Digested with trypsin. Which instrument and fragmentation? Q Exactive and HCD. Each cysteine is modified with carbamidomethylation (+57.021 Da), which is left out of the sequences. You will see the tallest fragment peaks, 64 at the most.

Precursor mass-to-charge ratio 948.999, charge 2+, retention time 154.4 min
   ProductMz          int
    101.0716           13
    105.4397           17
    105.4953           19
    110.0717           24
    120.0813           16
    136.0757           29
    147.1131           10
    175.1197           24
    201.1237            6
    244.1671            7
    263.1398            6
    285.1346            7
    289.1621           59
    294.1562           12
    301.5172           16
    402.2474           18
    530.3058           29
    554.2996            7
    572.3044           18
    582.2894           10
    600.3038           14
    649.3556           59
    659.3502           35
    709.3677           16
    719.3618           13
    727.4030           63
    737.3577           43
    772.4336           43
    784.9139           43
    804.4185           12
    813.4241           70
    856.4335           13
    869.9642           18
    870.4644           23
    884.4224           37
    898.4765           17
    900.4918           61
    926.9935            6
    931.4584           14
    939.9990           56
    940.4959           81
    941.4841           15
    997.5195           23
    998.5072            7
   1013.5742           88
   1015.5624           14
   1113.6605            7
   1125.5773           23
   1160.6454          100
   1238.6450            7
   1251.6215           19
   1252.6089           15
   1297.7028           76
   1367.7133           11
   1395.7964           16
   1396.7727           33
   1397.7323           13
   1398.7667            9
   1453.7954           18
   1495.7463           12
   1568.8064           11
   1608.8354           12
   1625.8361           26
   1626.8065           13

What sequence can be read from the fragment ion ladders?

The precursor m/z of 948.999 at charge 2+ translates to a neutral mass of 1895.983 Da.

y fragments, read from the C-terminus, starting with one water and one proton (19.018):
y1 175.1197: +156.1019 = R
y? 289.1621: +114.0424 = possibly N, or G + G
y? 402.2474: +113.0853 = L/I
y? 530.3058: +128.0584 = Q
y? 659.3502: +129.0444 = E
y? 772.4336: +113.0834 = L/I
y? 900.4918: +128.0582 = Q
y? 1013.5742: +113.0824 = L/I
y? 1160.6454: +147.0712 = F
y? 1297.7028: +137.0574 = H
y? 1396.7727: +99.0699 = V
y? 1453.7954: +57.0227 = G
y? 1568.8064: +115.0110 = possibly D
y? 1625.8361: +57.0297 = G
Whole peptide (MH+) minus the last y ion: 271.15 = unidentified residues

Series: b; read from: N-terminus; start: a proton (1.007):
b? 600.3038: +599.2965 = unidentified residues
b? 737.3577: +137.0539 = H
b? 884.4224: +147.0647 = F
b? 997.5195: +113.0971 = L/I
b? 1125.5773: +128.0578 = Q
b? 1238.6450: +113.0677 = L/I
b? 1495.7463: +257.1013 = a gap that may be A + W, or C(+57.02) + P, or E + Q (this step gives no order)
b? 1608.8354: +113.0891 = L/I
Last b ion to MH+ minus water: 270.14 = a gap that may be N + R (this step gives no order)

That gives [271.15 Da]G[115.0110 Da]GVHFLQLEQL[114.0424 Da]R; these steps do not settle the rest. I and L are not distinguished.

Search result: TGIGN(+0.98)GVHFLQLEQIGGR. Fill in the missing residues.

- TGI: calculated 271.153, observed 271.15
- N(+0.98): calculated 115.027, observed 115.0110
- GG: calculated 114.043, observed 114.0424
Its calculated mass is 1895.985 Da, and the precursor gives 1895.983.

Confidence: 99%
Ions assigned:
y1+ 175.1197
y3+ 289.1621
y4+ 402.2474
y5+ 530.3058
y6+ 659.3502
y7+ 772.4336
y8+ 900.4918
y9+ 1013.5742
y10+ 1160.6454
y11+ 1297.7028
y11++ 649.3556
y12+ 1396.7727
y13+ 1453.7954
y13++ 727.4030
y14+ 1568.8064
y14++ 784.9139
y15+ 1625.8361
y15++ 813.4241
y16++ 869.9642
y17++ 898.4765
b7+ 600.3038
b8+ 737.3577
b9+ 884.4224
b10+ 997.5195
b11+ 1125.5773
b12+ 1238.6450
b13+ 1367.7133
b14+ 1495.7463
b15+ 1608.8354
y10-NH3++ 572.3044
y15-H2O++ 804.4185
b7-H2O+ 582.2894
a3+ 244.1671
a8+ 709.3677
a9+ 856.4335
precursor-H2O++ 939.9990
precursor-NH3++ 940.4959
internal-HF 285.1346
internal-GVH 294.1562
Q immonium 101.0716
H immonium 110.0717
F immonium 120.0813
y16++ 13C 870.4644